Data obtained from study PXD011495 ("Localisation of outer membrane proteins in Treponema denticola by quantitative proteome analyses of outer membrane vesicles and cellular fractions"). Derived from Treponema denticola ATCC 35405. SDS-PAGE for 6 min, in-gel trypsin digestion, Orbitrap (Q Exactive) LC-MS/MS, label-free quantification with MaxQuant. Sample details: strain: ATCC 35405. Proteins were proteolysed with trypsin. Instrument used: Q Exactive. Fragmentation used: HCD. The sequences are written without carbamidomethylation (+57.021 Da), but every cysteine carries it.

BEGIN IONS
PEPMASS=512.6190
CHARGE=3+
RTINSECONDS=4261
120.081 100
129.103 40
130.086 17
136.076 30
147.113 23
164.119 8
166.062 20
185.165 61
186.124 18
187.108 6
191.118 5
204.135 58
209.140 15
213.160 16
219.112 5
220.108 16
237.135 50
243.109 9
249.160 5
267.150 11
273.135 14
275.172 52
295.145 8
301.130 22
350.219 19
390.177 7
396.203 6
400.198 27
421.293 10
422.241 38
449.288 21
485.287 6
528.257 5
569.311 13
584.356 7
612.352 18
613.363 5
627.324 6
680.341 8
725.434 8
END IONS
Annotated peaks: 147.11 (y(1) +K); 204.14 (y(2) +G); 275.17 (y(3) +A); 422.24 (y(4) +F); 569.31 (y(5) +F); 213.16 (b(2) +VI); 449.29 (b(4) +VH); 612.35 (b(5) +Y); 725.43 (b(6) +I); 129.10 (y(1)-H2O); 130.09 (y(1)-NH3); 186.12 (y(2)-H2O); 187.11 (y(2)-NH3); 680.34 (y(6)-NH3); 185.17 (a(2)); 421.29 (a(4)); 584.36 (a(5)); 191.12 (FA-CO internal); 209.14 (VH-CO internal); 219.11 (FA internal); 237.14 (VH internal); 243.11 (NQ internal); 267.15 (FF-CO internal); 273.14 (HY-CO internal); 295.15 (FF internal); 301.13 (HY internal); 350.22 (IVH internal); 390.18 (NQF internal); 400.20 (VHY internal); 528.26 (HYIN internal); 120.08 (imm(F)); 136.08 (imm(Y))
Potential peptides:
1. VIVHYINQFFAGK (0.99)
Modifications: none | Formula: C75H110N18O17 | Calculated mass: 1534.8296 Da | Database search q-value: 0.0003 | Precursor neutral mass: 1534.835 Da